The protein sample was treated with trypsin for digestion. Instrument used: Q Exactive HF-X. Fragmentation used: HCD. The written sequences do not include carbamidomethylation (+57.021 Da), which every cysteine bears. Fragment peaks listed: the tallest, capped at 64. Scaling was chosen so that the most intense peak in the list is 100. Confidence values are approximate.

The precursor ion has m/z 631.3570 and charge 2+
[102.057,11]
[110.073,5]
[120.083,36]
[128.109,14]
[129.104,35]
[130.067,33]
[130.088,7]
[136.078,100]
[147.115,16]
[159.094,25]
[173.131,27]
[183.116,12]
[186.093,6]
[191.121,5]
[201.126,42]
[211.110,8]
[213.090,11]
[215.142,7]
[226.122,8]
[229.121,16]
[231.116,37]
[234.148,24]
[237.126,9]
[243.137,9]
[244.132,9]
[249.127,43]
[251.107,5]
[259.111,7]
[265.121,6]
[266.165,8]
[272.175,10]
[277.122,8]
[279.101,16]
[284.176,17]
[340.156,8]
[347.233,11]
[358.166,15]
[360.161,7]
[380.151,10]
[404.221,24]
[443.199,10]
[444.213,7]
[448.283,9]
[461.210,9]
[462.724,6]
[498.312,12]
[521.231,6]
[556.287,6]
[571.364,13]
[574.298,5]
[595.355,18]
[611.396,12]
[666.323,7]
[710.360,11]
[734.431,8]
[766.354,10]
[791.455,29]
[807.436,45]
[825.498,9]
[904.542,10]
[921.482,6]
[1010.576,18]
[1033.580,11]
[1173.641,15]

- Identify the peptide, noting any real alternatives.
  EVELGYSIVPR - 90%

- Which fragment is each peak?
  a1+ 102.057
Y immonium 136.078
a2+ 201.126
b2-H2O+ 211.110
b2+ 229.121
y2+ 272.175
b3-H2O+ 340.156
b3+ 358.166
y5+ 571.364
y6+ 734.431
y7+ 791.455
y8+ 904.542
y9+ 1033.580
Likely co-fragmented peptide: VTYDLEYGQDVLTIHK, charge 3, m/z 632.00; its peaks: y1+ 147.115, y2+ 284.176, y4+ 498.312, y5+ 611.396, y7+ 825.498, y9+ 1010.576, y10+ 1173.641